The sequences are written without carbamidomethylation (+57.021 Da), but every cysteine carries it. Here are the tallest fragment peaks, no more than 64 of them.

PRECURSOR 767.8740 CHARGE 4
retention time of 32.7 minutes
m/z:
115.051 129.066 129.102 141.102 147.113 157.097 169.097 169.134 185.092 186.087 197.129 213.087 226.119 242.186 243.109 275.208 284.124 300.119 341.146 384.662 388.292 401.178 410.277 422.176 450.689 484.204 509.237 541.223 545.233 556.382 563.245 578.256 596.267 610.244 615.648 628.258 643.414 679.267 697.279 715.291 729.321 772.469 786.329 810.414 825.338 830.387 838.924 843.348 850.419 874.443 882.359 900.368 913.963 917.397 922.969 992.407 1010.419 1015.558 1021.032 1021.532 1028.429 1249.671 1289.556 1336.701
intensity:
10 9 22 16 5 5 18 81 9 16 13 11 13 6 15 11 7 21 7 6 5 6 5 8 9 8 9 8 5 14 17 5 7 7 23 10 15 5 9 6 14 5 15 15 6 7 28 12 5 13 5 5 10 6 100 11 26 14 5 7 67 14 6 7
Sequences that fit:
- SPDPSGSSAGGQPVPAGPGESPHGWESPALKK, 0.85
- PSDPSGSSAGGQPVPAGPGESPHGWESPALKK, 0.10
Precursor error: +1.1 ppm
Matched intensity: 86%
Backbone bonds with an ion: 22 of 31
From protein: Astacin-like metalloendopeptidase (ASTL, Q6HA08)
Location: 322-353
Species: Homo sapiens
Precursor neutral mass: 3067.467 Da
Order not shown by the fragments: S1-P2, P4-S5, P13-V14, P18-E20, P22-H23, G24-E26, P28-A29
Assigned peaks for the leading candidate: 922.97 (y18^2+), 169.13 (int. PV-CO), 1028.43 (b12), 838.92 (y16^2+), 1010.42 (b12-H2O), 615.65 (y18^3+), 129.10 (y1-H2O), 300.12 (b3), 169.10 (int. PA), 141.10 (int. PA-CO), 186.09 (int. GQ), 643.41 (y6), 786.33 (b9), 243.11 (int. GGQ), 810.41 (y15^2+), 1249.67 (y11), 1015.56 (y9), 556.38 (y5), 226.12 (int. QP), 197.13 (int. PV), 874.44 (y17^2+), 843.35 (b10), 275.21 (y2), 213.09 (int. PD), 628.26 (b7), 115.05 (int. GG), 913.96 (y18-H2O^2+), 129.07 (int. AG), 185.09 (b2), 509.24 (int. PAGPGE), 697.28 (b8-H2O), 541.22 (b6), 484.20 (b5), 1336.70 (y12), 284.12 (int. PGE), 610.24 (b7-H2O), 1021.53 (y20^2+ M+1), 341.15 (int. GPGE), 242.19 (int. LK), 825.34 (b10-H2O), 715.29 (b8), 900.37 (b11), 157.10 (a2), 147.11 (y1), 1021.03 (y20^2+), 882.36 (b11-H2O), 388.29 (y3), 410.28 (int. PALK)

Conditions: Sample source (organism): Homo sapiens. The digesting enzyme was trypsin. The method of fragmentation was HCD.